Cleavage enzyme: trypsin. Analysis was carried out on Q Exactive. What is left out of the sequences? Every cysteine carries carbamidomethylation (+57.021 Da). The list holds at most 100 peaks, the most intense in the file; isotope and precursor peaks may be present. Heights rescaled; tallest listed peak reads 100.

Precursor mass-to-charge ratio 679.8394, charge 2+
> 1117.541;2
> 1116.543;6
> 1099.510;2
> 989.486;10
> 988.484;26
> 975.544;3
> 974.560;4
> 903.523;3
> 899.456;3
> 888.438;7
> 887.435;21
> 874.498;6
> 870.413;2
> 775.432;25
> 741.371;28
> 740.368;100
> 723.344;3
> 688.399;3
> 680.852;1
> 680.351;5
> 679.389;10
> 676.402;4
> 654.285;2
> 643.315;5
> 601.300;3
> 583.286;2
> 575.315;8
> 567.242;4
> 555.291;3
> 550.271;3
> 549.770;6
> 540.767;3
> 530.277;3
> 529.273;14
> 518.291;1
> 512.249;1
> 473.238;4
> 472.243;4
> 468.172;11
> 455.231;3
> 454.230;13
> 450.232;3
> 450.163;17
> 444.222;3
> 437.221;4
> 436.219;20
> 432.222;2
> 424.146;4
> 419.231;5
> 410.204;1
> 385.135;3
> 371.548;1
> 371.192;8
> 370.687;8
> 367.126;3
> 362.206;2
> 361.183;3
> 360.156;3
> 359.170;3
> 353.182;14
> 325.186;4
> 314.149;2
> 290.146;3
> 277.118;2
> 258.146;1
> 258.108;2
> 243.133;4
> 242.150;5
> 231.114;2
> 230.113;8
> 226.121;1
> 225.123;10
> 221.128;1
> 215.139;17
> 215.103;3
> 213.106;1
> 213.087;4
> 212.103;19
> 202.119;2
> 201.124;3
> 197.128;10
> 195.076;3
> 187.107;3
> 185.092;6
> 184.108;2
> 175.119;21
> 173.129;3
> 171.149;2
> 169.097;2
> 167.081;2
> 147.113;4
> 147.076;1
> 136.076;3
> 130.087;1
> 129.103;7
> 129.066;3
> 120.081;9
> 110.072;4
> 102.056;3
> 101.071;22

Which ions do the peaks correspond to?
175.119: y1 +R, 290.146: y2 +D, 361.183: y3 +A, 432.222: y4 +A, 529.273: y5 +P, 643.315: y6 +N, 740.368: y7 +P, 370.687: y7 2+, 887.435: y8 +F, 444.222: y8 2+, 988.484: y9 +T, 1116.543: y10 +Q, 243.133: b2 +EL, 371.192: b3 +Q, 472.243: b4 +T, 512.249: y5-NH3, 723.344: y7-NH3, 870.413: y8-NH3, 1099.510: y10-NH3, 549.770: y10-H2O 2+, 225.123: b2-H2O, 353.182: b3-H2O, 454.230: b4-H2O, 601.300: b5-H2O, 102.056: a1, 215.139: a2, 169.097: int PA, 184.108: int PN-CO, 202.119: int QT-CO, 212.103: int PN, 230.113: int QT, 242.150: int LQ, 258.108: int AAD, 359.170: int FPN, 101.071: immonium Q, 120.081: immonium F, 213.106: int PN 13C, 455.231: b4-H2O 13C, 530.277: y5 13C, 550.271: y10-H2O 2+ 13C, 741.371: y7 13C, 888.438: y8 13C, 989.486: y9 13C, 1117.541: y10 13C

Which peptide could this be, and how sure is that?
ELQTFPNPAADR (secure, 99%)

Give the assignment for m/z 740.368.
m/z 740.368 is labelled y7, which refers to the last 7 residues (PNPAADR), charge 1+.